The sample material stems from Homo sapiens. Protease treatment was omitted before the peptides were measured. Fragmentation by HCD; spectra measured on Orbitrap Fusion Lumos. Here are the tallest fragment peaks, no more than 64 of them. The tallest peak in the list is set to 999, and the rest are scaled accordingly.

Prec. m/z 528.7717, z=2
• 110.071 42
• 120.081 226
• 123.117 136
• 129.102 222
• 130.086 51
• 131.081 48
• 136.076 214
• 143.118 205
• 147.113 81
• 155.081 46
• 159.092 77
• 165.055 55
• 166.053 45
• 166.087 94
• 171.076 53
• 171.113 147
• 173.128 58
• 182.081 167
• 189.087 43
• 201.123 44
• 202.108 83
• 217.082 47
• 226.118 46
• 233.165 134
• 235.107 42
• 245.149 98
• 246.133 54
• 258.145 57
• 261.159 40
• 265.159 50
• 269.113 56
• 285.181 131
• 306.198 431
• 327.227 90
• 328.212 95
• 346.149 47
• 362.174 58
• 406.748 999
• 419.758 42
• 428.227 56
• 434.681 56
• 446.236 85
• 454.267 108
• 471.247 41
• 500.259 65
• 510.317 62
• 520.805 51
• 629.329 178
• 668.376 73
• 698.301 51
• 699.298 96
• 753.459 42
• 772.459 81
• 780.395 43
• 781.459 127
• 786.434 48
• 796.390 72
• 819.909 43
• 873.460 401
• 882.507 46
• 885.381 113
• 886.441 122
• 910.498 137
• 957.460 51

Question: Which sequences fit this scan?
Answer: VAFDKINSY (prob. 98%)

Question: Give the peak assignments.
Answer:
- F immonium, 120.081
- Y immonium, 136.076
- a2, 143.118
- y1, 182.081
- b2, 171.113
- y2, 269.113
- y8, 957.460

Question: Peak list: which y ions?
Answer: y1, y2 and y8.

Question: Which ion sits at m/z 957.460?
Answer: m/z 957.460 is y8: the last 8 residues (AFDKINSY), charge 1+.

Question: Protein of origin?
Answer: Nesprin-1 (SYNE1, Q8NF91), residues 7137 to 7145.

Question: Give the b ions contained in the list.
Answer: b2.